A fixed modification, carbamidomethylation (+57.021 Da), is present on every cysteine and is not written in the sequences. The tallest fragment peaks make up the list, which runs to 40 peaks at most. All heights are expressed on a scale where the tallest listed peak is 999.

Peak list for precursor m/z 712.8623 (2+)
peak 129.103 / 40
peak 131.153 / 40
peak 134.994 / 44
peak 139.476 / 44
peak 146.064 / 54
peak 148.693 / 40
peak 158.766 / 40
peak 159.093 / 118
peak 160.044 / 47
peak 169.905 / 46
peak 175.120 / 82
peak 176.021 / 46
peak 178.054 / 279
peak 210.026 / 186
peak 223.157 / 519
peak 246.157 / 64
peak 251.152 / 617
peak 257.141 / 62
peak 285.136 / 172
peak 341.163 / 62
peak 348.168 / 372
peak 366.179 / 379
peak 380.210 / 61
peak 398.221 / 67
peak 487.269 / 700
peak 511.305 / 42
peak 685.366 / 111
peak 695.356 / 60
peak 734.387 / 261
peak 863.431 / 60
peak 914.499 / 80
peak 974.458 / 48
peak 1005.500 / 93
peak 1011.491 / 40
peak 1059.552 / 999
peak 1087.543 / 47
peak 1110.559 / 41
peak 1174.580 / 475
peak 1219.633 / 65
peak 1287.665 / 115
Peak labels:
175.120: y1 +R
734.387: y6
863.431: y7 +E
1059.552: y9 +PV
1174.580: y10 +D
1287.665: y11 +L
251.152: b2 +HL
366.179: b3 +D
348.168: b3-H2O
223.157: a2
Ranked matches:
  HLDPVEPLYGER (0.99)
Modifications: none; Mass error: +0.3 ppm; Cleavages seen: 6 of 11; Protein match: Metallo-beta-lactamase family protein, RNA-specific (KsCSTR_48160, Q1PVS7); Protein positions: 121-132

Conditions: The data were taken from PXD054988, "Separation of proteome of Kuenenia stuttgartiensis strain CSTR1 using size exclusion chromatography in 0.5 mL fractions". Sample species: Candidatus Kuenenia stuttgartensis. Cell extract of the anammox bacterium Kuenenia stuttgartiensis strain CSTR1 was separated by size exclusion chromatography into 0.5 mL fractions. Each fraction and the crude extract were analysed by shotgun proteomics to map protein elution profiles. The sample: run type: fraction series; strain: CSTR1; material: cell extract; extract: size exclusion fraction F18 (0.5 mL); fraction: F18. The protein sample was treated with trypsin for digestion. Instrument: Orbitrap Fusion (fragmentation by HCD).